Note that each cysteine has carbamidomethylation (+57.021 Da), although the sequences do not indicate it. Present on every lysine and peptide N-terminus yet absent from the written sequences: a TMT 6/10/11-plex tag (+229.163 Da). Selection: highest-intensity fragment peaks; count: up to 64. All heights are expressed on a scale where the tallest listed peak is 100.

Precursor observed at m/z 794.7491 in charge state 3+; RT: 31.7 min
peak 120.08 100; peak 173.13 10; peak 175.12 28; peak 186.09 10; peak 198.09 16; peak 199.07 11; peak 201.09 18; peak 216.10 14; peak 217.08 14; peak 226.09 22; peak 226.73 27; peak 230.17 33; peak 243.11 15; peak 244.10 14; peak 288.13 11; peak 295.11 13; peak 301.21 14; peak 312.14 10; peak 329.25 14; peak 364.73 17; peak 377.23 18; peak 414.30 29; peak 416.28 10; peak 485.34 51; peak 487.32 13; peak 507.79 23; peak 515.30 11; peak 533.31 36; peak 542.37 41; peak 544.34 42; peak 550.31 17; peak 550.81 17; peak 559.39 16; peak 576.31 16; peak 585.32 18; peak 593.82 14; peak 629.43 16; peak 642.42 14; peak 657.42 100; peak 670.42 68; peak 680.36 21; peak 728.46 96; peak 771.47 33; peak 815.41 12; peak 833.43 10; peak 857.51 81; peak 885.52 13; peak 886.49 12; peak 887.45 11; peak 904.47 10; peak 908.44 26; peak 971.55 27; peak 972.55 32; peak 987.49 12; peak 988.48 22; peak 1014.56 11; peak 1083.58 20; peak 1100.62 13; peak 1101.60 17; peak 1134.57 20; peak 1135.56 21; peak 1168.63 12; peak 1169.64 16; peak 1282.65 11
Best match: ALAGQTNESFFT[Dehydrated]ANADALSSR
Confidence: high
Chemical formula: C100[13C]4H161N28[15N]O35; Calculated monoisotopic mass: 2381.1814 Da; Error: +18.5 ppm; Bond coverage: 15 of 20; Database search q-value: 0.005; Residues the ladder does not order: N14-D16, A17-S20
Peak annotations:
peak 120.08 100 <immonium F>; peak 173.13 10 <unassigned>; peak 175.12 28 <y(1)>; peak 186.09 10 <unassigned>; peak 198.09 16 <unassigned>; peak 199.07 11 <unassigned>; peak 201.09 18 <unassigned>; peak 216.10 14 <unassigned>; peak 217.08 14 <unassigned>; peak 226.09 22 <unassigned>; peak 226.73 27 <unassigned>; peak 230.17 33 <cleaved tag>; peak 243.11 15 <unassigned>; peak 244.10 14 <unassigned>; peak 288.13 11 <unassigned>; peak 295.11 13 <unassigned>; peak 301.21 14 <b(1)>; peak 312.14 10 <unassigned>; peak 329.25 14 <unassigned>; peak 364.73 17 <unassigned>; peak 377.23 18 <unassigned>; peak 414.30 29 <b(2)>; peak 416.28 10 <unassigned>; peak 485.34 51 <b(3)>; peak 487.32 13 <unassigned>; peak 507.79 23 <unassigned>; peak 515.30 11 <y(5)-H2O>; peak 533.31 36 <y(5)>; peak 542.37 41 <b(4)>; peak 544.34 42 <unassigned>; peak 550.31 17 <unassigned>; peak 550.81 17 <unassigned>; peak 559.39 16 <unassigned>; peak 576.31 16 <unassigned>; peak 585.32 18 <unassigned>; peak 593.82 14 <unassigned>; peak 629.43 16 <unassigned>; peak 642.42 14 <a(5)>; peak 657.42 100 <unassigned>; peak 670.42 68 <b(5)>; peak 680.36 21 <unassigned>; peak 728.46 96 <unassigned>; peak 771.47 33 <b(6)>; peak 815.41 12 <y(8)-H2O>; peak 833.43 10 <y(8)>; peak 857.51 81 <unassigned>; peak 885.52 13 <b(7)>; peak 886.49 12 <unassigned>; peak 887.45 11 <y(9)-NH3>; peak 904.47 10 <y(9)>; peak 908.44 26 <unassigned>; peak 971.55 27 <unassigned>; peak 972.55 32 <unassigned>; peak 987.49 12 <y(10)>; peak 988.48 22 <unassigned>; peak 1014.56 11 <b(8)>; peak 1083.58 20 <b(9)-H2O>; peak 1100.62 13 <unassigned>; peak 1101.60 17 <b(9)>; peak 1134.57 20 <y(11)>; peak 1135.56 21 <y(11) iso1>; peak 1168.63 12 <unassigned>; peak 1169.64 16 <unassigned>; peak 1282.65 11 <unassigned>

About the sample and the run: The sample under study is from Arabidopsis thaliana. Recorded for this sample: material: whole seedlings. Enzyme: trypsin. Acquired on Q Exactive with HCD.